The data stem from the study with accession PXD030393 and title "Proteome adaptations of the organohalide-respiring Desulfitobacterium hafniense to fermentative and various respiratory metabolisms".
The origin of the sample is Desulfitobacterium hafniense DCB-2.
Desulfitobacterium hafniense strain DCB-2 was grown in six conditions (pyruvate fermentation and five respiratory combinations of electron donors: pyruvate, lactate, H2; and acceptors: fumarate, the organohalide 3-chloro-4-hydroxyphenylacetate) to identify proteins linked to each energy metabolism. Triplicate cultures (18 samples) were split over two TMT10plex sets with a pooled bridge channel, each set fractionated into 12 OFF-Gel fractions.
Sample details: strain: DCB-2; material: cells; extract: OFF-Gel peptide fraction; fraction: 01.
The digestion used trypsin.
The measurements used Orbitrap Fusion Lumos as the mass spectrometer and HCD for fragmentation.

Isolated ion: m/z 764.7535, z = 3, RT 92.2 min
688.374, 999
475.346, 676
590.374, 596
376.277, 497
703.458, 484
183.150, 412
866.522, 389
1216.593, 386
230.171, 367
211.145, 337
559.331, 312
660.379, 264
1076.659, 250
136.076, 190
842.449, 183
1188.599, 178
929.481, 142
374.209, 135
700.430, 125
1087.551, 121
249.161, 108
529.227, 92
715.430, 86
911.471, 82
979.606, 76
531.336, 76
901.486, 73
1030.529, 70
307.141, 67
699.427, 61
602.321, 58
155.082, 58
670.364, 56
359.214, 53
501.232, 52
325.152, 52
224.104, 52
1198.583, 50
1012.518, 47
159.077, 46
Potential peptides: {"(tmt)-TK(succ)EPGSTGEPLYLDVK(tmt)": "90%"}
Theoretical neutral mass: 2291.2302 Da
Error: +3.7 ppm
Intensity explained: 92%
Cleavages seen: 13 of 15
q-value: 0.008
Source protein: Pyruvate:ferredoxin oxidoreductase (Dhaf_0054, B8FY18)
Residues: 329-344
Peaks accounted for: b3 at 688.374, y2 at 475.346, y3 at 590.374, y1 at 376.277, y4 at 703.458, int. PL-28 at 183.150, y5 at 866.522, b9 at 1216.593, cleaved tag at 230.171, int. PL at 211.145, b2 at 559.331, a3 at 660.379, y7 at 1076.659, imm(Y) at 136.076, b5 at 842.449, a9 at 1188.599, b6 at 929.481, int. PLY at 374.209, b8 at 1087.551, int. PGSTGE at 529.227, b6-18 at 911.471, y6 at 979.606, a2 at 531.336, a6 at 901.486, b7 at 1030.529, int. PLYLD at 602.321, int. PG at 155.082, b3-18 at 670.364, b9-18 at 1198.583, b7-18 at 1012.518, int. TG at 159.077